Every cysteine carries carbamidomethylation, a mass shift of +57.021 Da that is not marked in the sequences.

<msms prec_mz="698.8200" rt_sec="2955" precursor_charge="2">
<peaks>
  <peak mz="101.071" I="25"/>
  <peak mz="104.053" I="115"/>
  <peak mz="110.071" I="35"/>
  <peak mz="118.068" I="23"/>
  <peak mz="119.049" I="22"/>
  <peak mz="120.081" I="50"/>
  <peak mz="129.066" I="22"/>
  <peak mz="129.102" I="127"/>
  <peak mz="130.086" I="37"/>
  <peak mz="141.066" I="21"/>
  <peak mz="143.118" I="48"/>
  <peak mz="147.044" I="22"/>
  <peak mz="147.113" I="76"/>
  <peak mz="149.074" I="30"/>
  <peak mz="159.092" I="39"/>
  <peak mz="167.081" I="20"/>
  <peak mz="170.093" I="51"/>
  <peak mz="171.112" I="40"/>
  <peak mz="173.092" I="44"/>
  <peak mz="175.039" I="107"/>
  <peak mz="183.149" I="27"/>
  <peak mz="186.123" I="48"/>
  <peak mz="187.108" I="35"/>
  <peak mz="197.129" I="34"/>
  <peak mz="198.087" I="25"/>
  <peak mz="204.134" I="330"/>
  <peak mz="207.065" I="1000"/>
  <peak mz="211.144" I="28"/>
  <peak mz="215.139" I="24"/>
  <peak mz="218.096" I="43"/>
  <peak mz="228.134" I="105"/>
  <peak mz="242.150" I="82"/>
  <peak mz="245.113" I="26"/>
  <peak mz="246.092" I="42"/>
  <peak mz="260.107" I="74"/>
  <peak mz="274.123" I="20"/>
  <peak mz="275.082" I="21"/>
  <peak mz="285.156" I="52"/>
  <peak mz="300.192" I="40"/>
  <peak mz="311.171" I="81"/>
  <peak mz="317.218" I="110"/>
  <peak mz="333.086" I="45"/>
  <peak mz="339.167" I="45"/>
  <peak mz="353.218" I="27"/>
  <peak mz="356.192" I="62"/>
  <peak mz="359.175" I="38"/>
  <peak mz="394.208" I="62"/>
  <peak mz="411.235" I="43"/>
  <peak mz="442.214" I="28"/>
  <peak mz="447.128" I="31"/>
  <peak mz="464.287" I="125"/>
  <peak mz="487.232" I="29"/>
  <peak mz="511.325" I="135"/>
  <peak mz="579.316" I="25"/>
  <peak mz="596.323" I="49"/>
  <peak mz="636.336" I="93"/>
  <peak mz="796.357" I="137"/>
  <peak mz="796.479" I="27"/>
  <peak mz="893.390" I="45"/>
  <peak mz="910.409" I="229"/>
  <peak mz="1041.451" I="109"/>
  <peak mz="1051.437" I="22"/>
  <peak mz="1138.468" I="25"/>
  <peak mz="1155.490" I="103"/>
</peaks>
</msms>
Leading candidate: AGLNMNCGDFLGK
Posterior probability: 99%
Formula: C58H93N17O19S2
Error: -1.5 ppm
Fragment annotation: 101.071 [a2]; 104.053 [imm M]; 120.081 [imm F]; 129.066 [b2]; 129.102 [y1-H2O]; 130.086 [y1-NH3]; 143.118 [int GL-CO]; 147.113 [y1]; 171.112 [int GL]; 186.123 [y2-H2O]; 187.108 [y2-NH3]; 204.134 [y2]; 218.096 [int NM-CO]; 228.134 [int LN]; 242.150 [b3]; 246.092 [int NM]; 275.082 [int NC]; 285.156 [int GLN]; 300.192 [y3-NH3]; 317.218 [y3]; 333.086 [int CGD]; 339.167 [b4-NH3]; 356.192 [b4]; 359.175 [int LNM]; 447.128 [int NCGD]; 464.287 [y4]; 487.232 [b5]; 579.316 [y5]; 636.336 [y6]; 893.390 [y8-NH3]; 910.409 [y8]; 1041.451 [y9]; 1138.468 [y10-NH3]; 1155.490 [y10]

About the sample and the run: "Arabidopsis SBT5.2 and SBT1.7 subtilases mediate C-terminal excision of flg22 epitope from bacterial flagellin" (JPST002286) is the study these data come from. The study sought Arabidopsis apoplastic proteases that cleave bacterial flagellin at the C-terminus of the flg22 epitope. Proteins secreted into submerged culture medium were separated by native two-dimensional electrophoresis, active gel pieces were found with a fluorescence-quenching substrate and identified by in-gel digestion proteomics. Flagellin digests made with medium from wild-type and subtilase mutant plants were compared, and the leaf apoplast proteome was compared with the submerged culture medium proteome. The sample: organism: Arabidopsis thaliana; strain: Columbia; material: leaf apoplastic fluid; genotype: wild type; extract: Lys-C/trypsin digest. Enzyme: trypsin. Recorded with HCD fragmentation (instrument: Q Exactive).